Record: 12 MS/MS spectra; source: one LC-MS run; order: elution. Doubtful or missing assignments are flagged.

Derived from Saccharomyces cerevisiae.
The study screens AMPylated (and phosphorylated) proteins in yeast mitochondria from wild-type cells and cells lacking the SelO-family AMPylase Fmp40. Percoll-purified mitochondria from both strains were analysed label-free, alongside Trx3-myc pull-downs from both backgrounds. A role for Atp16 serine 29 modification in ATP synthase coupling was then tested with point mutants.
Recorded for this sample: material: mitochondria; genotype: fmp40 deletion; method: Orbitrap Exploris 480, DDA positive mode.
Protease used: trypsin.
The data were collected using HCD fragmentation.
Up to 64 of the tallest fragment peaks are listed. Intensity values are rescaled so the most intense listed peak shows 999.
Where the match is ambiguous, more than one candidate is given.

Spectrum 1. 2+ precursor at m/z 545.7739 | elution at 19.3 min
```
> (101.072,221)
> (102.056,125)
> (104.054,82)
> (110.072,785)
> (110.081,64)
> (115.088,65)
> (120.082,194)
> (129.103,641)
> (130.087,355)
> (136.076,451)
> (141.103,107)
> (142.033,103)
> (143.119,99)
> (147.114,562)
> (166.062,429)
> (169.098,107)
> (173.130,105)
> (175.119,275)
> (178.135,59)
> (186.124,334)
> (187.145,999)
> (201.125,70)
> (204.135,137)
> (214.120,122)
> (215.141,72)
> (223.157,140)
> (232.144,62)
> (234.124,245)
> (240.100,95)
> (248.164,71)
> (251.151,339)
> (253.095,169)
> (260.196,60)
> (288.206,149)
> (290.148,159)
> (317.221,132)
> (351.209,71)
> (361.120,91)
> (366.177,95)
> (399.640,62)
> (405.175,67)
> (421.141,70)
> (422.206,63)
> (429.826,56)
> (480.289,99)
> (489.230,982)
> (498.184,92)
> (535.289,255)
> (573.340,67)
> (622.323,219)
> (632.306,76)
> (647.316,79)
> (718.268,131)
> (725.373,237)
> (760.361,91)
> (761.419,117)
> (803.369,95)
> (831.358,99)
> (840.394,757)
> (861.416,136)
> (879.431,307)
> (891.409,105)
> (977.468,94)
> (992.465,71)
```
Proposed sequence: IHDMNYGLK [99%]
Modified residues: none
Precursor neutral mass: 1089.533 Da
Peak identities: 147.114 is y1, 260.196 is y2, 317.221 is y3, 480.289 is y4, 725.373 is y6, 840.394 is y7, 977.468 is y8, 489.230 is y8++, 251.151 is b2, 366.177 is b3, 831.358 is b7, 129.103 is y1-H2O, 130.087 is y1-NH3, 223.157 is a2, 253.095 is int. HD, 361.120 is int. DMN, 104.054 is M immonium, 110.072 is H immonium, 136.076 is Y immonium

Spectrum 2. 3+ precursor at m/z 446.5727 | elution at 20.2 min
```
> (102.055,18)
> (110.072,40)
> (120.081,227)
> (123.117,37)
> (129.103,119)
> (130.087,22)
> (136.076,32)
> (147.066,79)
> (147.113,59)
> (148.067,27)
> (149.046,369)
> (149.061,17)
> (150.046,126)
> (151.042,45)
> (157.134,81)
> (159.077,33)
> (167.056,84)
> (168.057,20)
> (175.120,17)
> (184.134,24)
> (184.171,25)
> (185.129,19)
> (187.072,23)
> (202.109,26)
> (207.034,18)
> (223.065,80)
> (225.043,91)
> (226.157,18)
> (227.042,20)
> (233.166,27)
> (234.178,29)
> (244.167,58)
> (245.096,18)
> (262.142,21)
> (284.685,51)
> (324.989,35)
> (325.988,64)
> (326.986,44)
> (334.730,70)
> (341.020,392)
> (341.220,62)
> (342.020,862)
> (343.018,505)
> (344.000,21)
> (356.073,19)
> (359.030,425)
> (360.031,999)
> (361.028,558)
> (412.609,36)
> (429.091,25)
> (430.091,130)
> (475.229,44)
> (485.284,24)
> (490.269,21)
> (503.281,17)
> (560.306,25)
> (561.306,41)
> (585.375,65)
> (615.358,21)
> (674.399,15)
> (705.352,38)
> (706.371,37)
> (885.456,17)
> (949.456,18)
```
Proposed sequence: FLKPM(ox)MATASPK [60%]; alternatively FLKPMM(ox)ATASPK [25%]
The fragments leave the site open.
Precursor neutral mass: 1336.696 Da
Peak identities (first sequence): 147.113 is y1, 244.167 is y2, 503.281 is y5, 705.352 is y7, 949.456 is y9, 475.229 is y9++, 129.103 is y1-H2O, 130.087 is y1-NH3, 226.157 is y2-H2O, 885.456 is y9-CH4SO, 233.166 is a2, 120.081 is F immonium

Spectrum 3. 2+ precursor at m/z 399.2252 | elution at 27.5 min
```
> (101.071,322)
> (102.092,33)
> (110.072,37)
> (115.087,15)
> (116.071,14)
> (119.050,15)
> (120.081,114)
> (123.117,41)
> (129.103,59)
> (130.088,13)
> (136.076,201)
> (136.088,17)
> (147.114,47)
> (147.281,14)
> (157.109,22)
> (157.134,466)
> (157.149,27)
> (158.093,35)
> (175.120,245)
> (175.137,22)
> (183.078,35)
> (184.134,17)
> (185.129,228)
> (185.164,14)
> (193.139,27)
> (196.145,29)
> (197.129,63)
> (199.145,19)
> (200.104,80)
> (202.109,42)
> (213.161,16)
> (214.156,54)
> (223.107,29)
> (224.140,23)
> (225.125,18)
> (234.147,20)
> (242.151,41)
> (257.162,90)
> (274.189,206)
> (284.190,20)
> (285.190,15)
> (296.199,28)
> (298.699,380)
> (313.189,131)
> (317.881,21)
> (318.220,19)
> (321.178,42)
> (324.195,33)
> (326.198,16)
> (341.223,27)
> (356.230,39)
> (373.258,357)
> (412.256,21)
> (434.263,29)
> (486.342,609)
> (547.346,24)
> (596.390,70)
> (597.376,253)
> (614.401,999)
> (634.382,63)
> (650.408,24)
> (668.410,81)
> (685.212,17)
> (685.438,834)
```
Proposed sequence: YSLLSSK [90%]
Modified residues: none
Precursor neutral mass: 796.436 Da
Peak identities: 147.114 is y1, 234.147 is y2, 321.178 is y3, 434.263 is y4, 547.346 is y5, 634.382 is y6, 129.103 is y1-H2O, 130.088 is y1-NH3, 223.107 is a2, 136.076 is Y immonium
Looks chimeric with: LAQLVVR (2+, m/z 399.77): 175.120 is y1, 185.129 is b2, 274.189 is y2, 313.189 is b3, 373.258 is y3, 486.342 is y4, 614.401 is y5, 685.438 is y6

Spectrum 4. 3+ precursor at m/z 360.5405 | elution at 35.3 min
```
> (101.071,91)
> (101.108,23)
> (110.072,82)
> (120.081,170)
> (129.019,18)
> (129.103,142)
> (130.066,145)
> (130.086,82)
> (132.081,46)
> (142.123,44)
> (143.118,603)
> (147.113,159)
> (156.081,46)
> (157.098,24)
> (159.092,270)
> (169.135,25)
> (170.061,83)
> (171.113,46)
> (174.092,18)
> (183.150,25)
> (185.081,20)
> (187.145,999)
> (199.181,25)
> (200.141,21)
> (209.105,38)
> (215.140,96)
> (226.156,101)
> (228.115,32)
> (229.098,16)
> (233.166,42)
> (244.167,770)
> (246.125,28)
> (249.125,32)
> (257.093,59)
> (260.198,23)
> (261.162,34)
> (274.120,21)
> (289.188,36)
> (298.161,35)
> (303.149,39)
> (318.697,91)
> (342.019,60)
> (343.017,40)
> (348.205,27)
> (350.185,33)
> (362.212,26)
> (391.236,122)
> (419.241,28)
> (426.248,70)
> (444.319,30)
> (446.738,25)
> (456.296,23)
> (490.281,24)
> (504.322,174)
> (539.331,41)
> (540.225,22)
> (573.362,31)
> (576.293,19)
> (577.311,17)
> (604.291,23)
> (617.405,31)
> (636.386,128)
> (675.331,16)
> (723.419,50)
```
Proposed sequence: GIWSPLHAAK [99%]
Modified residues: none
Precursor neutral mass: 1078.600 Da
Peak identities: 147.113 is y1, 289.188 is y3, 426.248 is y4, 539.331 is y5, 636.386 is y6, 318.697 is y6++, 723.419 is y7, 362.212 is y7++, 171.113 is b2, 129.103 is y1-H2O, 130.086 is y1-NH3, 200.141 is y2-H2O, 446.738 is y8-NH3++, 143.118 is a2, 348.205 is int. PLH, 419.241 is int. PLHA, 490.281 is int. PLHAA, 101.108 is K immonium, 110.072 is H immonium, 159.092 is W immonium

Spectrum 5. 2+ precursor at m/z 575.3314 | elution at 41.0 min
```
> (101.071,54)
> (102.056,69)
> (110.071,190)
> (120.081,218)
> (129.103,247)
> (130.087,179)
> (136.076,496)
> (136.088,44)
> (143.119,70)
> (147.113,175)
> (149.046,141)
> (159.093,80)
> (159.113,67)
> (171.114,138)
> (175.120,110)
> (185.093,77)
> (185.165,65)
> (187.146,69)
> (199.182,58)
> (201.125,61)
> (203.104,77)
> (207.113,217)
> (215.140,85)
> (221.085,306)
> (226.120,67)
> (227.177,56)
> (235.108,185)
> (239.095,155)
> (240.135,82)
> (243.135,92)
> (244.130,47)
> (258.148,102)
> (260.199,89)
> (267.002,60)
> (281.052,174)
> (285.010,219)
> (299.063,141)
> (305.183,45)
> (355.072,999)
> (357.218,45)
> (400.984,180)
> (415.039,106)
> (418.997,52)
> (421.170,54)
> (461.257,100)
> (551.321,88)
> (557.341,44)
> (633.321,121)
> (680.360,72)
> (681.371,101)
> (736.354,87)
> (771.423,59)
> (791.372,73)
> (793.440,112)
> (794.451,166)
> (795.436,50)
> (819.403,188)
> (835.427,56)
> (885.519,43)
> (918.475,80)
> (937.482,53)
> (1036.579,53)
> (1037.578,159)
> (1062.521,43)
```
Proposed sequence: IGSVIEYQIK [99%]
Modified residues: none
Precursor neutral mass: 1148.648 Da
Peak identities: 147.113 is y1, 260.199 is y2, 551.321 is y4, 680.360 is y5, 793.440 is y6, 1036.579 is y9, 171.114 is b2, 258.148 is b3, 357.218 is b4, 129.103 is y1-H2O, 130.087 is y1-NH3, 240.135 is b3-H2O, 143.119 is a2, 226.120 is int. GSV-H2O, 244.130 is int. GSV, 101.071 is Q immonium, 102.056 is E immonium, 136.076 is Y immonium

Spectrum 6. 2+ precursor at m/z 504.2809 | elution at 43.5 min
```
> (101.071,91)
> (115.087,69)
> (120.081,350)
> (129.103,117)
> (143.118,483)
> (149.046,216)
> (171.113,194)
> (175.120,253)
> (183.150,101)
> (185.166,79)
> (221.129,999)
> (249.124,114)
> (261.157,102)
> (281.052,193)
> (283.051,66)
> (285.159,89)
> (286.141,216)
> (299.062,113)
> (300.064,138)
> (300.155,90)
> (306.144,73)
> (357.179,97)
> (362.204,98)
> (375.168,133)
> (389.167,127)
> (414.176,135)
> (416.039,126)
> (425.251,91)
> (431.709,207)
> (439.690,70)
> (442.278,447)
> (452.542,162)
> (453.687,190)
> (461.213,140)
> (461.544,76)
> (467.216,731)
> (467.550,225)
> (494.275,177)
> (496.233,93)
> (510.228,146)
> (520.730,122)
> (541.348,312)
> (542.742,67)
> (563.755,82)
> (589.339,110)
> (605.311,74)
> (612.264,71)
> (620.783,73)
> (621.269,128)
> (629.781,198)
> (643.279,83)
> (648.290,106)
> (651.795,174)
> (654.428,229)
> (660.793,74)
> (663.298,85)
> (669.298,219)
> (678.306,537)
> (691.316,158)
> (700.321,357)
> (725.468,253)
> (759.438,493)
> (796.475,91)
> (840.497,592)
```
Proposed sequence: TFGLNLTNK [99%]
Modified residues: none
Precursor neutral mass: 1006.547 Da
Peak identities: 261.157 is y2, 362.204 is y3, 759.438 is y7, 249.124 is b2, 306.144 is b3, 129.103 is y1-H2O, 221.129 is a2, 120.081 is F immonium

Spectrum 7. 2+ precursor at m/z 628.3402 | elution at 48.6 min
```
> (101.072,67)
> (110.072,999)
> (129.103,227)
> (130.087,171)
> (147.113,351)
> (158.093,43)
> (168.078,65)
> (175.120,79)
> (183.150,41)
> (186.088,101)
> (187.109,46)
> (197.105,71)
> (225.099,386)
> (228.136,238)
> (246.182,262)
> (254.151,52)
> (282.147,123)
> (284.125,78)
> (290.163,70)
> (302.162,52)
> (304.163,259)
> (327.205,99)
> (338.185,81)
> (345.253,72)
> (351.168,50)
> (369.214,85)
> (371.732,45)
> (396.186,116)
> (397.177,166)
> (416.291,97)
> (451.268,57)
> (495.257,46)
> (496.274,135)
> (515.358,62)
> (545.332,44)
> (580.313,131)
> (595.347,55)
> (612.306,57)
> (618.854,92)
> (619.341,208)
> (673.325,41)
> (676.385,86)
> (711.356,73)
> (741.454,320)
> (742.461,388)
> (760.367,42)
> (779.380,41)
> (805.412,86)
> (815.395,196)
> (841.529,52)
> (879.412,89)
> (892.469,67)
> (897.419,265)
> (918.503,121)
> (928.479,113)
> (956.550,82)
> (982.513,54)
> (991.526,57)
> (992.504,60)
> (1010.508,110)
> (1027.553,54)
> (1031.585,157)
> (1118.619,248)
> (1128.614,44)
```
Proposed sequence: HSLLEMEGIVK [99%]
Modified residues: none
Precursor neutral mass: 1254.666 Da
Peak identities: 147.113 is y1, 246.182 is y2, 416.291 is y4, 545.332 is y5, 805.412 is y7, 918.503 is y8, 1031.585 is y9, 1118.619 is y10, 225.099 is b2, 338.185 is b3, 451.268 is b4, 580.313 is b5, 711.356 is b6, 897.419 is b8, 1010.508 is b9, 129.103 is y1-H2O, 130.087 is y1-NH3, 879.412 is b8-H2O, 197.105 is a2, 982.513 is a9, 619.341 is prec-H2O++, 110.072 is H immonium

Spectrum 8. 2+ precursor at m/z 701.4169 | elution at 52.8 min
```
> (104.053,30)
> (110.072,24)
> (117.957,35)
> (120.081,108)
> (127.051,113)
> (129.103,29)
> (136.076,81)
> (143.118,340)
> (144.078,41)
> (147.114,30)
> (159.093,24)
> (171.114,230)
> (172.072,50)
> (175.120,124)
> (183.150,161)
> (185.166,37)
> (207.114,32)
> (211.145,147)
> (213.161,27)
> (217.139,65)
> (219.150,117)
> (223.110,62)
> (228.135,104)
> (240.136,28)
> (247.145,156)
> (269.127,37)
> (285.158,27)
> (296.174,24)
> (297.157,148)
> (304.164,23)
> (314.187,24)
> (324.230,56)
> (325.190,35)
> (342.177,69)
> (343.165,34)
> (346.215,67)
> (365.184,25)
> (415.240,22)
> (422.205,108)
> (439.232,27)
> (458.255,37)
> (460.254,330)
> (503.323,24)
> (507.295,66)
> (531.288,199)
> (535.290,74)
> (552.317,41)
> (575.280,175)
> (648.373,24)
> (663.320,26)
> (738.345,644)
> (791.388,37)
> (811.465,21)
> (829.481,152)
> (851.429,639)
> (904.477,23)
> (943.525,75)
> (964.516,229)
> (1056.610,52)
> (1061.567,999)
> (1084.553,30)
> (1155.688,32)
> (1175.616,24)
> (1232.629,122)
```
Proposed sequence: FVVLNPTQSGLVK [90%]
Modified residues: none
Precursor neutral mass: 1400.819 Da
Peak identities: 147.114 is y1, 503.323 is y5, 829.481 is y8, 415.240 is y8++, 943.525 is y9, 1056.610 is y10, 1155.688 is y11, 247.145 is b2, 346.215 is b3, 129.103 is y1-H2O, 811.465 is y8-H2O, 219.150 is a2, 120.081 is F immonium
Looks chimeric with: GLGNPLLYDGVER (2+, m/z 701.87): 171.114 is b2, 175.120 is y1, 228.135 is b3, 304.164 is y2, 342.177 is b4, 439.232 is b5, 460.254 is y4, 552.317 is b6, 575.280 is y5, 738.345 is y6, 851.429 is y7, 964.516 is y8, 1061.567 is y9, 1175.616 is y10, 1232.629 is y11

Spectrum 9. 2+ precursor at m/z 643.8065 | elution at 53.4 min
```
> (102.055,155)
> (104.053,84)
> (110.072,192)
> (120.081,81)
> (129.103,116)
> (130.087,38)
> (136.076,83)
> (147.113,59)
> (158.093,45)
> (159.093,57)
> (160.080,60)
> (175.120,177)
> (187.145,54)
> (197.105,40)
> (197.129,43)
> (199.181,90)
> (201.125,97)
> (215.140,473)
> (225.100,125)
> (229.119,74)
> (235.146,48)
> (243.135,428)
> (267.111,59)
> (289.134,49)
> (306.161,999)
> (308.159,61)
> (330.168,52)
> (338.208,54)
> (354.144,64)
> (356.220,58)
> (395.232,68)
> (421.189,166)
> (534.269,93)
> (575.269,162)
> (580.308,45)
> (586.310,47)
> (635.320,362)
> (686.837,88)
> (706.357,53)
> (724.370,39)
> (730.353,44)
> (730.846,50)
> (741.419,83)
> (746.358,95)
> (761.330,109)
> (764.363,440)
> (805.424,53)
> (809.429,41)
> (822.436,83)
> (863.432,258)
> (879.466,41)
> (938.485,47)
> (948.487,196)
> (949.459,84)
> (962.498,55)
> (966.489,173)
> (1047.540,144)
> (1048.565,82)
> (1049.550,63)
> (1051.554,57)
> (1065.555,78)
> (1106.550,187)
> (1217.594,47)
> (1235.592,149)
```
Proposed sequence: (pyro)-QLIGMGEPDESK [90%]
Modified residues: cyclisation to pyroglutamate on the N-terminus
Precursor neutral mass: 1285.598 Da
Peak identities: 147.113 is y1, 575.269 is y5, 761.330 is y7, 338.208 is b3, 395.232 is b4, 129.103 is y1-H2O, 130.087 is y1-NH3, 197.129 is a2, 102.055 is E immonium, 104.053 is M immonium
Looks chimeric with: LEILSHEGSVVETIDMR (3+, m/z 643.34): 175.120 is y1, 243.135 is b2, 306.161 is y2, 356.220 is b3, 421.189 is y3, 534.269 is y4, 635.320 is y5, 764.363 is y6, 822.436 is b7, 863.432 is y7, 879.466 is b8, 962.498 is y8, 966.489 is b9, 1065.555 is b10, 1106.550 is y10, 1235.592 is y11

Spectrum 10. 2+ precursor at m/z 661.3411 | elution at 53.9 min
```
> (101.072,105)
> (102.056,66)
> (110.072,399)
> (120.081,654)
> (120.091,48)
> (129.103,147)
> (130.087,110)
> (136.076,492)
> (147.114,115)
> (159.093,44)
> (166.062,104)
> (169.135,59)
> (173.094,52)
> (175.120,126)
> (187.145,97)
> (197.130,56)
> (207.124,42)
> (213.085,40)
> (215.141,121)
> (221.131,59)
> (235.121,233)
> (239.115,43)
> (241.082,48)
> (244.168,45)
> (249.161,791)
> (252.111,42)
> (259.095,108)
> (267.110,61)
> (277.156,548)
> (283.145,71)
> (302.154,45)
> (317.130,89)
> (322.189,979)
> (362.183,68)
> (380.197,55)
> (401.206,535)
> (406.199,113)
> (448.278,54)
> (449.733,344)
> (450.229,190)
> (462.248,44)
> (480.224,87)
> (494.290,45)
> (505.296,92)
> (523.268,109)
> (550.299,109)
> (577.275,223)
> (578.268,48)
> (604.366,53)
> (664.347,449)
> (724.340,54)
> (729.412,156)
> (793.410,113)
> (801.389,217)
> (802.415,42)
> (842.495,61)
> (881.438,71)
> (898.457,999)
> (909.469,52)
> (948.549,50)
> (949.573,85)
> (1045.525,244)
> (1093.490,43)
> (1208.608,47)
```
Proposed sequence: LYFPHNLDFR [99%]
Modified residues: none
Precursor neutral mass: 1320.668 Da
Peak identities: 175.120 is y1, 322.189 is y2, 550.299 is y4, 664.347 is y5, 401.206 is y6++, 898.457 is y7, 449.733 is y7++, 1045.525 is y8, 523.268 is y8++, 277.156 is b2, 881.438 is y7-NH3, 249.161 is a2, 207.124 is int. PH-CO, 235.121 is int. PH, 252.111 is int. HN, 462.248 is int. PHNL, 480.224 is int. HNLD, 577.275 is int. PHNLD, 110.072 is H immonium, 120.081 is F immonium, 136.076 is Y immonium

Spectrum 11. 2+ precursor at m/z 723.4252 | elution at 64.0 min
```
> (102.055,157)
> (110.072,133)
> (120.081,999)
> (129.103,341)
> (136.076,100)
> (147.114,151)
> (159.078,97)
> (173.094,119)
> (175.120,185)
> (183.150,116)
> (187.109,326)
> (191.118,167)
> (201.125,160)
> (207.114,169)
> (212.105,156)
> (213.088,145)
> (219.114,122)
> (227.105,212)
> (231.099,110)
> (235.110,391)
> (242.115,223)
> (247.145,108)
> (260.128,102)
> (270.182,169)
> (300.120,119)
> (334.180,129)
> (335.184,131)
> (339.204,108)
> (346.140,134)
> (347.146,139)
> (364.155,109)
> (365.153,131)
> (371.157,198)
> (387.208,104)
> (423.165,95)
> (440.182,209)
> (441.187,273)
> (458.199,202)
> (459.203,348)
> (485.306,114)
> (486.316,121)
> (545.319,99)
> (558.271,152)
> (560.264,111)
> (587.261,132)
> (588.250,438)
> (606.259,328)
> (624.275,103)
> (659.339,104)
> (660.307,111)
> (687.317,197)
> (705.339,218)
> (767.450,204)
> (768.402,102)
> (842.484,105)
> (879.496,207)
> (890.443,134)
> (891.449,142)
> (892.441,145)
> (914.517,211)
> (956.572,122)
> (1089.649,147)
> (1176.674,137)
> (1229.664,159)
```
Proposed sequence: GVISPIQAYVTIGK [90%]
Modified residues: none
Precursor neutral mass: 1444.836 Da
Peak identities: 147.114 is y1, 879.496 is y8, 1089.649 is y10, 545.319 is y10++, 1176.674 is y11, 270.182 is b3, 187.109 is y2-NH3, 339.204 is b4-H2O, 129.103 is a2, 136.076 is Y immonium

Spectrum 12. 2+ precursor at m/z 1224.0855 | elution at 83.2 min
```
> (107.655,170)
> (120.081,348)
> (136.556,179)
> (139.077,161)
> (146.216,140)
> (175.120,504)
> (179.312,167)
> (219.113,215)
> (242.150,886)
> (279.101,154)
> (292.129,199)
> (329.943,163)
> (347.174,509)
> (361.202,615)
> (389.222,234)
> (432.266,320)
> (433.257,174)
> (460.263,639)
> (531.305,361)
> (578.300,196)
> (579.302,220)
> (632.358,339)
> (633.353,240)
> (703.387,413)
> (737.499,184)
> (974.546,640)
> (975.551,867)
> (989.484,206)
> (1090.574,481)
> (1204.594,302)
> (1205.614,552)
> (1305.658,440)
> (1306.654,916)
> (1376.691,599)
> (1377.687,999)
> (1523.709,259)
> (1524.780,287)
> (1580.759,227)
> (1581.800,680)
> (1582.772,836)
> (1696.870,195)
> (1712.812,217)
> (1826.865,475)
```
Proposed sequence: GAIFAYDEGFATDDGTLATAVWR [99%]
Modified residues: none
Precursor neutral mass: 2446.156 Da
Peak identities: 175.120 is y1, 361.202 is y2, 531.305 is y4, 632.358 is y5, 703.387 is y6, 974.546 is y9, 1204.594 is y11, 1305.658 is y12, 1376.691 is y13, 1580.759 is y15, 242.150 is b3, 389.222 is b4, 460.263 is b5, 432.266 is a5, 120.081 is F immonium, 1377.687 is y13 M+1